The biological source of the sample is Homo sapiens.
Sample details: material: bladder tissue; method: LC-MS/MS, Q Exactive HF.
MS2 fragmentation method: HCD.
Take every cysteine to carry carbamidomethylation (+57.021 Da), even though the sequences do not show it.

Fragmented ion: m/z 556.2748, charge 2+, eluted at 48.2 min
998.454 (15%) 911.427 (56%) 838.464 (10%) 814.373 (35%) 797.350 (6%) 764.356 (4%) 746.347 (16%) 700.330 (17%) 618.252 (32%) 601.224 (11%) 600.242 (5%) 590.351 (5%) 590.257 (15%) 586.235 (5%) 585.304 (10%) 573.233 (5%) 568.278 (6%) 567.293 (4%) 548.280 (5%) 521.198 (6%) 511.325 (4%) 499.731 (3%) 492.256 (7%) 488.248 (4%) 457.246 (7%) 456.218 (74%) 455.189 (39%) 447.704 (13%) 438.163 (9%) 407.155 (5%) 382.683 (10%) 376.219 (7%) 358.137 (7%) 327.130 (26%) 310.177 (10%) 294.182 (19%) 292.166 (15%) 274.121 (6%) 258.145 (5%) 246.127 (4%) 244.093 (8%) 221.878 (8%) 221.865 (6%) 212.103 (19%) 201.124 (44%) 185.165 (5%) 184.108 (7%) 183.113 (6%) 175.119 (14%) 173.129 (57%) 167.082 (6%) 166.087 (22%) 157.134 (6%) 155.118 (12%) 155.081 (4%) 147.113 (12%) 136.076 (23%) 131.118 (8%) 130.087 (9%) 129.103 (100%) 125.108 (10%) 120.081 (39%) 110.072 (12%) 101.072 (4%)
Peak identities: y1 = 166.087 | y2 = 294.182 | y3 = 457.246 | y4 = 585.304 | y5 = 700.330 | y6 = 814.373 | y7 = 911.427 | y7^2+ = 456.218 | y8 = 998.454 | y8^2+ = 499.731 | b2 = 201.124 | y4-H2O = 567.293 | y4-NH3 = 568.278 | y6-NH3 = 797.350 | y7-NH3^2+ = 447.704 | b2-H2O = 183.113 | a2 = 173.129 | PN-CO internal = 184.108 | PN internal = 212.103 | DQ internal = 244.093 | YK internal = 292.166 | PND internal = 327.130 | NDQ internal = 358.137 | DQY internal = 407.155 | PNDQ internal = 455.189 | NDQY internal = 521.198 | PNDQY internal = 618.252 | PNDQYK internal = 746.347 | imm. Q = 101.072 | imm. F = 120.081 | imm. Y = 136.076
Candidate: LSPNDQYKF
Probability: 0.99
Modifications: none; Calculated mass: 1110.5346 Da; Explained intensity: 65%; Protein match: NADH dehydrogenase [ubiquinone] 1 alpha subcomplex subunit 4-like 2 (NDUFA4L2, Q9NRX3); Position in protein: 62-70; Neutral mass: 1110.535 Da